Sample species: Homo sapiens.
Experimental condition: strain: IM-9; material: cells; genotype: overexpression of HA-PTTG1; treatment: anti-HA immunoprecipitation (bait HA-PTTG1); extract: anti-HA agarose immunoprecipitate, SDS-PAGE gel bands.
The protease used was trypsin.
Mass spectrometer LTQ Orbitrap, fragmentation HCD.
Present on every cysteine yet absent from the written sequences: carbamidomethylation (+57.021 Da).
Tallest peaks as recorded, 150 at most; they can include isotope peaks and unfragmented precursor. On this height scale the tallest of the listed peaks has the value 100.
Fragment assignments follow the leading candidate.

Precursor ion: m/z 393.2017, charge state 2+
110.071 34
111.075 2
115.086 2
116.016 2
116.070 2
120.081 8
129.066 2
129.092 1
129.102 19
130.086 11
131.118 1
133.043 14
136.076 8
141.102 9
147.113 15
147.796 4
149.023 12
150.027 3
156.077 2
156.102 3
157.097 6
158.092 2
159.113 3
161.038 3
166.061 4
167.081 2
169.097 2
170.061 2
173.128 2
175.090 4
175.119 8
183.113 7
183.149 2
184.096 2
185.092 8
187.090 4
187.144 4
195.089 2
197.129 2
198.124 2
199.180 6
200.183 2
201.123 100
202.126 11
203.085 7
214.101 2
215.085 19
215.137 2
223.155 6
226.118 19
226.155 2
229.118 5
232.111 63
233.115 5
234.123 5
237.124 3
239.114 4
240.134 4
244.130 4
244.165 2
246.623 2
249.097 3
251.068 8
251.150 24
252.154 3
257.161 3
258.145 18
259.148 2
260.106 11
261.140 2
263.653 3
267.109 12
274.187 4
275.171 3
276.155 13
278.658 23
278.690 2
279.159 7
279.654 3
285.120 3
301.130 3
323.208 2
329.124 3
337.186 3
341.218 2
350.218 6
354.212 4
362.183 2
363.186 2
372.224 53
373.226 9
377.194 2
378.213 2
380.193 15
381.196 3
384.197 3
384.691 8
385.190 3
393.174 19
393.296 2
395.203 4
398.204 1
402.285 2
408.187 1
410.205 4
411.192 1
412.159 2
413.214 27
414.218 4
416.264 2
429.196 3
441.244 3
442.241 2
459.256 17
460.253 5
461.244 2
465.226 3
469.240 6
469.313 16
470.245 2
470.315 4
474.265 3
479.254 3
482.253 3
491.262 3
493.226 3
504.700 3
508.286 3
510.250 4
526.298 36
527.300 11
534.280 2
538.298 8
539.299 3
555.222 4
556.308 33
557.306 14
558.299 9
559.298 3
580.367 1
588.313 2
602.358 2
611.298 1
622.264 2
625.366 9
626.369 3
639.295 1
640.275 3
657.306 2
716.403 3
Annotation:
y1 +K: 147.11
y2 +P: 244.17
y3 +P: 341.22
y5 +NA: 526.30
y5++: 263.65
y6 +V: 625.37
b2 +CV: 260.11
b6: 639.30
y1-H2O: 129.10
y1-NH3: 130.09
y2-H2O: 226.16
y3-H2O: 323.21
b6-NH3: 622.26
a1: 133.04
a2: 232.11
a6: 611.30
prec-H2O++: 384.20
prec-NH3++: 384.69
a2 13C: 233.12
prec-NH3++ 13C: 385.19
y5 13C: 527.30
y6 13C: 626.37
Assignment: CVNAPPK (about even)
Observed mass: 784.389 Da